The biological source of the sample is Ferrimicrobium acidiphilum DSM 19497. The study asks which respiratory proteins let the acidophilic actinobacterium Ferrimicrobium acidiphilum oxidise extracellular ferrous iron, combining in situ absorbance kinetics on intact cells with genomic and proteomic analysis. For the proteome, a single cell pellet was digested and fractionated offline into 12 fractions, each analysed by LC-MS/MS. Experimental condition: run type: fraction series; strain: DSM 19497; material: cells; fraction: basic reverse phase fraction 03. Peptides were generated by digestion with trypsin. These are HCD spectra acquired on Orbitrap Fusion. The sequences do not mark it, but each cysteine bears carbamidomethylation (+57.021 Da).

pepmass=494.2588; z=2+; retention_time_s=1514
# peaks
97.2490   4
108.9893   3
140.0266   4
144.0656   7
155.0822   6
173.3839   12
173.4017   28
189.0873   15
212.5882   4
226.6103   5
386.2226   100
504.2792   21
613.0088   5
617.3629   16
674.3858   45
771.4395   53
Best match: DTPGLEVTR (prob. 0.99)
PTMs: none | Error: -0.2 ppm | Species: Ferrimicrobium acidiphilum | Measured neutral mass: 986.503 Da
Peak annotations:
* 155.0822 = PG internal
* 189.0873 = a(2)
* 386.2226 = y(7)²⁺
* 504.2792 = y(4)
* 617.3629 = y(5)
* 674.3858 = y(6)
* 771.4395 = y(7)